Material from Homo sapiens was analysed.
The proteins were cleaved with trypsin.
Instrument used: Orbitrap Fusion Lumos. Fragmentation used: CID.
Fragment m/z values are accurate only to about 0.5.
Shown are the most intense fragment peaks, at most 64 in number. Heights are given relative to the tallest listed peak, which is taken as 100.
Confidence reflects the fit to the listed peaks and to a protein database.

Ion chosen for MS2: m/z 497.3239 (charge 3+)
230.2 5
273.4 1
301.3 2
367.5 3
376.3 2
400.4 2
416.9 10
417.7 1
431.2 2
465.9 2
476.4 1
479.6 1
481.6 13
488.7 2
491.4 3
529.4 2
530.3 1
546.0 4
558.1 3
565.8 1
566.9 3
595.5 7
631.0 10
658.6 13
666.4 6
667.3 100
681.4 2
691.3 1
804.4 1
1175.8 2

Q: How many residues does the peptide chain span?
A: Residue count: 7.

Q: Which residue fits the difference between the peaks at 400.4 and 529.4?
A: That is a gap of 129.0, so it matches glutamate (E) (residue mass 129.0).

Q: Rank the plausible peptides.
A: (tmt)-AVEEVK(tmt)K(tmt)
Conf.: very high
Lower-ranked matches: n/a

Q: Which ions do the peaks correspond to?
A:
301.3	b1
367.5	y2++
376.3	y1
400.4	b2
416.9	y3++
481.6	y4++
491.4	precursor-H2O+++
529.4	b3
530.3	b3 iso1
546.0	y5++
558.1	b6++
595.5	y6++
658.6	b4

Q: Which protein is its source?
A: KH domain-containing RNA-binding protein QKI (QKI, Q96PU8), residues 171 to 177.

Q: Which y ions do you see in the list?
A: y1, y2, y3, y4, y5 and y6.

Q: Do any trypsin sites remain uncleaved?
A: Yes: after K6 (1 in all).